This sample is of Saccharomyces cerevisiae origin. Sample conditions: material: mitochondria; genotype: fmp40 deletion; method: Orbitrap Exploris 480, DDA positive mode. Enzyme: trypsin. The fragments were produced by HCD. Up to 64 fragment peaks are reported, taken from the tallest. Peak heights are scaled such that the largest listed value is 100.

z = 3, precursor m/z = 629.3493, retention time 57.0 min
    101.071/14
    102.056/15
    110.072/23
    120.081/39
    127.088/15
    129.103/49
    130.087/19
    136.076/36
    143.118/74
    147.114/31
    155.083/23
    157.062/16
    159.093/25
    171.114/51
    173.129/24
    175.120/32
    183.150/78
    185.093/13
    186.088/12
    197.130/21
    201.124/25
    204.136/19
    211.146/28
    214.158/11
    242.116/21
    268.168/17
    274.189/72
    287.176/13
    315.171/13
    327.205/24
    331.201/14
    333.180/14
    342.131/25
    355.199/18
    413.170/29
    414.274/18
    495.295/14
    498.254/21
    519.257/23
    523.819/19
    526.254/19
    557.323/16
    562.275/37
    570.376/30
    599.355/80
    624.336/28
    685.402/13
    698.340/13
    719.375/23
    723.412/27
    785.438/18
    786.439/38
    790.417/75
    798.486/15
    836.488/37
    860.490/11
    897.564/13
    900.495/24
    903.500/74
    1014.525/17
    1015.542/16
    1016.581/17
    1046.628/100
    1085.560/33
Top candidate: LSNPDEALPILVEGYKK
Confidence: almost certain
Molecular formula: C86H140N20O27; Calculated mass: 1885.0197 Da; Mass error: +3.4 ppm; Bond coverage: 8 of 16; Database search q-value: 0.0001; From protein: Sorting assembly machinery 35 kDa subunit (SAM35, P14693); Residues: 121-137; Organism: Saccharomyces cerevisiae; Order not fixed by the main ion series: L1-S2, P4-L8, P9-I10, G14-K16
Interpreted peaks:
1046.63	y_9
129.10	y_1-H2O
786.44	y_14 2+
836.49	y_7
136.08	imm(Y)
147.11	y_1
413.17	internal PDEA
624.34	y_5
723.41	y_6
342.13	internal PDE
201.12	b_2
173.13	a_2
523.82	y_9 2+
526.25	internal PDEAL
130.09	y_1-NH3
102.06	imm(E)
495.30	y_4
287.18	a_3
315.17	b_3